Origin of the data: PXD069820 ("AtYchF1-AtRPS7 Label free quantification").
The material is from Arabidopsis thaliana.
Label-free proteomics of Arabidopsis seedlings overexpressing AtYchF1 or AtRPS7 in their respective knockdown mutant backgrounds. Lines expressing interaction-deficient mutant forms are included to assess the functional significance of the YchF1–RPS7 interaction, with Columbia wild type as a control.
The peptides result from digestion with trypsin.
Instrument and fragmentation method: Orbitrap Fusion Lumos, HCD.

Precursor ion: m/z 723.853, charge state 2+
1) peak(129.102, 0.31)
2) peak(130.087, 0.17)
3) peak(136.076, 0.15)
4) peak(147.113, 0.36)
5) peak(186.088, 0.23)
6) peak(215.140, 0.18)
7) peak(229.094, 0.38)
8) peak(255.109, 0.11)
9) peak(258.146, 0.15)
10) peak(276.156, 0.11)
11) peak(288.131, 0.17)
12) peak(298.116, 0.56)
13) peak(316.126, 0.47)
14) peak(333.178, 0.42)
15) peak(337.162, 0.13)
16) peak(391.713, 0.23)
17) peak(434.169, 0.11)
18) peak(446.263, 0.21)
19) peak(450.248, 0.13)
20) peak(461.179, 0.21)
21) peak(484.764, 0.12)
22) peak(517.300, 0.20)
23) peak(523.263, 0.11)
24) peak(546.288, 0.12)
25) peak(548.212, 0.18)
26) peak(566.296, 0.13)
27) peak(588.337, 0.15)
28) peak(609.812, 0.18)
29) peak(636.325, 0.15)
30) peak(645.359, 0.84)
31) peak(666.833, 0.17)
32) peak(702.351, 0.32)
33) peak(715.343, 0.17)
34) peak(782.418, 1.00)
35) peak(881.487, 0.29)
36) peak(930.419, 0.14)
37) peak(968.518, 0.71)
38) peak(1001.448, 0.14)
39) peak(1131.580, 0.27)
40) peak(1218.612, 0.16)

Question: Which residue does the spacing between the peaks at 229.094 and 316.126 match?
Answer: With a residue mass of 87.032, serine (S) matches the gap of 87.032.

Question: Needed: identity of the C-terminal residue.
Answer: Lysine (K)

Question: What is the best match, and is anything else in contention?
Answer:
#1 [+43.0058]-ANSYSVHGAALGEK | 0.90

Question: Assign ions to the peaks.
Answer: 129.102 = y(1)-H2O; 130.087 = y(1)-NH3; 136.076 = Imm-Y; 147.113 = y(1); 229.094 = b(2); 258.146 = y(2)-H2O; 276.156 = y(2); 288.131 = a(3); 298.116 = b(3)-H2O; 316.126 = b(3); 333.178 = y(3); 337.162 = internal HGAA; 391.713 = y(8)++; 446.263 = y(4); 461.179 = b(4)-H2O; 484.764 = y(10)++; 517.300 = y(5); 548.212 = b(5)-H2O; 566.296 = y(11)++; 588.337 = y(6); 609.812 = y(12)++; 645.359 = y(7); 666.833 = y(13)++; 715.343 = parent-NH3++; 782.418 = y(8); 881.487 = y(9); 968.518 = y(10); 1001.448 = b(10); 1131.580 = y(11); 1218.612 = y(12)

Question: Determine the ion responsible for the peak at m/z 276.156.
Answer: m/z: 276.156 | Ion: y(2) | Description: the last 2 residues (EK), charge 1+